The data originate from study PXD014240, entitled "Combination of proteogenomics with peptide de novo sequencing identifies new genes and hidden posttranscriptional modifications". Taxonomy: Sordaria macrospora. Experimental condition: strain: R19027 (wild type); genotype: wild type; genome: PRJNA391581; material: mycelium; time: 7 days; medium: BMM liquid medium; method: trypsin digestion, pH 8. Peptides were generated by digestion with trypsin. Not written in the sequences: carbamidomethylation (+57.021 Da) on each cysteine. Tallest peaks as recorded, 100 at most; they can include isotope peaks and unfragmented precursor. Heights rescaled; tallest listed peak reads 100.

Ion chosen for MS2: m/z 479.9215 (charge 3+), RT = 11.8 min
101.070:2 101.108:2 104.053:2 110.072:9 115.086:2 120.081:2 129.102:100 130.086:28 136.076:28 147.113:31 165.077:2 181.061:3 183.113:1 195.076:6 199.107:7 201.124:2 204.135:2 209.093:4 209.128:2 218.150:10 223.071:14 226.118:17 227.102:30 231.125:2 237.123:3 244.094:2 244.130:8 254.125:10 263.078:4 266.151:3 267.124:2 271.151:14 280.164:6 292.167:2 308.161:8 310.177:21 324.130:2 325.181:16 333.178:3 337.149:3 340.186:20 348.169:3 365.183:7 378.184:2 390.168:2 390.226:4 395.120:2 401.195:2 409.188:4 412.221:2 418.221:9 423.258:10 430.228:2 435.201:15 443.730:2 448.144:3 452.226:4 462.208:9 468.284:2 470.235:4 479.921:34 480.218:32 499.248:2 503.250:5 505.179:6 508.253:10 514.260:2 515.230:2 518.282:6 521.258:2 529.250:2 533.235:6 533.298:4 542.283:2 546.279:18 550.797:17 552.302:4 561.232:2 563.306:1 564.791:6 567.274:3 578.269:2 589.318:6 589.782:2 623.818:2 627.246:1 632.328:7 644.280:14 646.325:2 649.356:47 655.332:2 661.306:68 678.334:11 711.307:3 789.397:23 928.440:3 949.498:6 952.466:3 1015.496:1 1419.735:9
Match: NRFQDKPEIYK (confident)
Elemental formula: C65H100N18O19
Calculated monoisotopic mass: 1436.7412 Da
Precursor mass error: +1.0 ppm
Bonds covered: 9 of 10
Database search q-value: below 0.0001
Protein's organism: Sordaria macrospora
Order not shown by the fragments: N1-R2
Assigned peaks:
y1 +K	147.113
y2 +Y	310.177
y3 +I	423.258
y4 +E	552.302
y5 +P	649.356
y5 2+	325.181
b2 +NR	271.151
b3 +F	418.221
b4 +Q	546.279
b5 +D	661.306
b6 +K	789.397
b7 2+ +P	443.730
b8 +E	1015.496
b8 2+	508.253
b9 2+ +I	564.791
b10 2+ +Y	646.325
y1-H2O	129.102
y1-NH3	130.086
y2-H2O	292.167
y5-NH3	632.328
b2-NH3	254.125
b3-NH3	401.195
b4-NH3	529.250
b5-NH3	644.280
b8-H2O 2+	499.248
a3	390.226
a4	518.282
precursor 3+	479.921
PE-CO internal	199.107
PE-H2O internal	209.093
PE internal	227.102
QD internal	244.094
DK internal	244.130
PEI internal	340.186
KPEI internal	468.284
PEIY internal	503.250
immonium Q	101.070
immonium K	101.108
immonium F	120.081
immonium Y	136.076